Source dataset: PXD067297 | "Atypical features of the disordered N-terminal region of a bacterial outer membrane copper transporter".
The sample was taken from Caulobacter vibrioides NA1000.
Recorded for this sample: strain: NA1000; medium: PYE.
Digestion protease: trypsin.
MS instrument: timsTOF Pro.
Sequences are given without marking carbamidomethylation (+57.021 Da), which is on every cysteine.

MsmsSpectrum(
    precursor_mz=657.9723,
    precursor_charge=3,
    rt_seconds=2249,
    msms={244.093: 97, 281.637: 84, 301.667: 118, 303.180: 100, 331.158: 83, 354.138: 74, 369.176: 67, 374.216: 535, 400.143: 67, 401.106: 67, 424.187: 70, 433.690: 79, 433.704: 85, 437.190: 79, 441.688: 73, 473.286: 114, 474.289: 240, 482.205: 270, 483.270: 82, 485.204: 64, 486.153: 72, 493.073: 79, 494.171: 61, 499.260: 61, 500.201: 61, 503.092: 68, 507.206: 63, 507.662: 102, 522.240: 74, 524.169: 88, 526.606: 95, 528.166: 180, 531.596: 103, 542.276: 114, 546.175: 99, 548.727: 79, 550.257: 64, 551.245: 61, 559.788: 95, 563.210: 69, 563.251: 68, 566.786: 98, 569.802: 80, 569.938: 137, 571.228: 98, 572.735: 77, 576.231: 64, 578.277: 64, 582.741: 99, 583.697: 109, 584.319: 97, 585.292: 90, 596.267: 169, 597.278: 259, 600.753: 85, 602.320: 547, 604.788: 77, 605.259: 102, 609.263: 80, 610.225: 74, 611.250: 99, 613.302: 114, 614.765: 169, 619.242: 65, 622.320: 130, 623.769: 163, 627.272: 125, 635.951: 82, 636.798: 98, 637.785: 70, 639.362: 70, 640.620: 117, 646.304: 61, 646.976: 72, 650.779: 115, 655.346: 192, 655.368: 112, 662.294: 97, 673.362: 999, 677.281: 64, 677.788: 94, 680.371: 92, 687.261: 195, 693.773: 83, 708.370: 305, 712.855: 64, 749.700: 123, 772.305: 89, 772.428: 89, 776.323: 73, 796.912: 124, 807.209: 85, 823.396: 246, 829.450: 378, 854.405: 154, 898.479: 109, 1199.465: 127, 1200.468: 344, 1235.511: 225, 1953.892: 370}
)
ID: QQDQLIDYDGVAEVAQR, carrying an aluminium ion in place of three protons (+23.958 Da) at an undetermined site
How sure: good
Labelled peaks: 301.667 -> y5²⁺ | 303.180 -> y2 | 354.138 -> b3-H2O | 374.216 -> y3 | 473.286 -> y4 | 482.205 -> b4-H2O | 500.201 -> b4 | 584.319 -> y5-H2O | 585.292 -> y5-NH3 | 596.267 -> b5-NH3 | 602.320 -> y5 | 613.302 -> b5 | 614.765 -> y11-H2O²⁺ | 623.769 -> y11²⁺ | 655.346 -> y6-H2O | 673.362 -> y6 | 708.370 -> b6-H2O | 772.428 -> y7 | 823.396 -> b7-H2O | 829.450 -> y8 | 1200.468 -> b10